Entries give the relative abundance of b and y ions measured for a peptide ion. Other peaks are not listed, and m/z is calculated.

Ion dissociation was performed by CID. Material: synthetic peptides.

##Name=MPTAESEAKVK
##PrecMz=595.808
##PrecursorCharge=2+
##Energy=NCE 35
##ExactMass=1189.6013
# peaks
229.101, 10 <b_2>; 246.181, 7 <y_2>; 330.148, 13 <b_3>; 374.276, 3 <y_3>; 395.719, 3 <y_7++>; 431.237, 3 <y_8++>; 445.313, 20 <y_4>; 473.221, 57 <b_9++>; 481.761, 47 <y_9++>; 522.755, 10 <b_10++>;
530.228, 100 <b_5>; 574.356, 30 <y_5>; 661.388, 33 <y_6>; 746.303, 17 <b_7>; 790.430, 37 <y_7>; 817.340, 7 <b_8>; 861.468, 27 <y_8>; 945.435, 17 <b_9>; 962.515, 40 <y_9>; 1044.503, 23 <b_10>;
1059.568, 20 <y_10>

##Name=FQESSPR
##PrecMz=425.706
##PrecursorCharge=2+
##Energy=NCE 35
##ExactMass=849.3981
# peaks
175.119, 3 <y_1>; 272.172, 5 <y_2>; 276.134, 54 <b_2>; 352.172, 6 <y_6++>; 359.204, 5 <y_3>; 405.177, 19 <b_3>; 446.236, 22 <y_4>; 492.209, 4 <b_4>; 575.278, 100 <y_5>; 579.241, 2 <b_5>;
703.337, 3 <y_6>

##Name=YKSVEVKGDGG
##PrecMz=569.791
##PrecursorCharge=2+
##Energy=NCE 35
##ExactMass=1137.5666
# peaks
292.166, 38 <b_2>; 305.109, 3 <y_4>; 331.161, 1 <y_7++>; 379.198, 8 <b_3>; 380.695, 3 <y_8++>; 424.211, 4 <y_9++>; 433.204, 15 <y_5>; 446.250, 3 <b_8++>; 478.266, 7 <b_4>; 488.259, 13 <y_10++>;
503.764, 26 <b_9++>; 532.273, 32 <y_6>; 607.309, 9 <b_5>; 661.315, 19 <y_7>; 706.377, 6 <b_6>; 760.384, 21 <y_8>; 834.472, 6 <b_7>; 847.416, 100 <y_9>

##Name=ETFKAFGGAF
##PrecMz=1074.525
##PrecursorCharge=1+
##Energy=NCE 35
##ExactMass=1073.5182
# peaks
378.166, 3 <b_3>; 498.235, 2 <y_5>; 506.261, 13 <b_4>; 569.272, 8 <y_6>; 577.298, 37 <b_5>; 697.367, 32 <y_7>; 724.366, 50 <b_6>; 781.388, 18 <b_7>; 838.409, 18 <b_8>; 844.435, 31 <y_8>;
909.446, 100 <b_9>; 945.483, 10 <y_9>

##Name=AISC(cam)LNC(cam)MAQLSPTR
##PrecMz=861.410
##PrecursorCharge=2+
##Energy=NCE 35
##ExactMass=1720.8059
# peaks
373.219, 51 <y_3>; 432.191, 4 <b_4>; 460.251, 100 <y_4>; 545.275, 5 <b_5>; 573.336, 34 <y_5>; 645.818, 2 <y_11++>; 659.318, 6 <b_6>; 701.394, 38 <y_6>; 725.834, 17 <y_12++>; 769.350, 48 <y_13++>;
772.431, 29 <y_7>; 819.349, 9 <b_7>; 825.892, 6 <y_14++>; 903.472, 17 <y_8>; 950.389, 8 <b_8>; 1021.426, 15 <b_9>; 1063.502, 24 <y_9>; 1149.485, 22 <b_10>; 1177.545, 38 <y_10>; 1262.569, 79 <b_11>;
1290.629, 10 <y_11>; 1349.601, 52 <b_12>; 1446.654, 1 <b_13>; 1450.660, 2 <y_12>; 1537.692, 3 <y_13>; 1547.702, 4 <b_14>

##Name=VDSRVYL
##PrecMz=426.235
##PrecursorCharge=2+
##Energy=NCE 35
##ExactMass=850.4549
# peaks
132.102, 21 <y_1>; 215.103, 37 <b_2>; 295.165, 32 <y_2>; 302.135, 2 <b_3>; 360.687, 43 <b_6++>; 394.234, 7 <y_3>; 458.236, 8 <b_4>; 550.335, 4 <y_4>; 557.304, 36 <b_5>; 637.367, 100 <y_5>;
720.367, 86 <b_6>; 752.394, 34 <y_6>